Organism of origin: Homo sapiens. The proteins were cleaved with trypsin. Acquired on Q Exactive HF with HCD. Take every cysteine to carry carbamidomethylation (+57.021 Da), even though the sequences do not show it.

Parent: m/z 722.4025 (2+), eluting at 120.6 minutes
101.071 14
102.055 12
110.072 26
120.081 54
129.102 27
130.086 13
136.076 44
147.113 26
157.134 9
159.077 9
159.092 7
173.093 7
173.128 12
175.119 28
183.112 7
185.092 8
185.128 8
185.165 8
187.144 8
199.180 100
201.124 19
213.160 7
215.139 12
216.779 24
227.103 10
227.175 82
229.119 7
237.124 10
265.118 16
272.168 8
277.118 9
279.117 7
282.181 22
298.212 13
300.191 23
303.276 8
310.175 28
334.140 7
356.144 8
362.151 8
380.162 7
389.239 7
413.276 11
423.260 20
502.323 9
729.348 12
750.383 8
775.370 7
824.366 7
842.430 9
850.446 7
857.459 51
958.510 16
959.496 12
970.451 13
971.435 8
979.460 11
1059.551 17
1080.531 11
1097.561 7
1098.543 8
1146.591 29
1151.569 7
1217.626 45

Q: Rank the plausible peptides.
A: {"LLASTTPEEILEK": "almost certain, 99%"}

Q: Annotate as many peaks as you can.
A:
199.180	a2
227.175	b2
857.459	y7
1217.626	y11
1146.591	y10
129.102	y1-H2O
147.113	y1
1059.551	y9
958.510	y8
298.212	b3
130.086	y1-NH3
102.055	imm(E)
502.323	y4
356.144	int PEE
389.239	y3

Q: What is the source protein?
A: UPF0235 protein C15orf40 (C15orf40, Q8WUR7), residues 133 to 145.

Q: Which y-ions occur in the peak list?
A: y1, y3, y4, y7, y8, y9, y10 and y11.

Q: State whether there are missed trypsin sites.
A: None were missed.